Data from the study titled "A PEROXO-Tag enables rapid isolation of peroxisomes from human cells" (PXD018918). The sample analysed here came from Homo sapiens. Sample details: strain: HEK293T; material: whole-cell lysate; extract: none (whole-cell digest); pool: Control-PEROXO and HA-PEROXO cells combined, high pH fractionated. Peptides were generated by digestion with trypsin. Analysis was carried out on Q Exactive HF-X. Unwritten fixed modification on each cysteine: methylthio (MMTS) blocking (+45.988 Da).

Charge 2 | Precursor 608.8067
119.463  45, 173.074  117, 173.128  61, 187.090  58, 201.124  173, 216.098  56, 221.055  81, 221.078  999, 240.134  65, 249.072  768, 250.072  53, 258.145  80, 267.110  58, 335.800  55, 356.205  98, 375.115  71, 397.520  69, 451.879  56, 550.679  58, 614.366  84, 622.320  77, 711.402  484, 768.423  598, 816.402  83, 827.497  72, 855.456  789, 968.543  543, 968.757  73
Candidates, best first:
- CVLSGPPQLEK: highly likely, 90%
Modifications: only the fixed ones; Chemical formula: C52H89N13O16S2; Error: -0.3 ppm; Intensity explained: 79%; Bond coverage: 4 of 10; Protein: Zinc phosphodiesterase ELAC protein 2 (ELAC2, Q9BQ52); Protein's organism: Homo sapiens; Stretches of unproven order: C1-V2, P6-K11
Annotated peaks: a(2) at 221.078, y(8) at 855.456, b(2) at 249.072, y(7) at 768.423, y(9) at 968.543, y(6) at 711.402, internal LS at 201.124, y(6)^2+ at 356.205, y(2)-H2O at 258.145, internal LS-CO at 173.128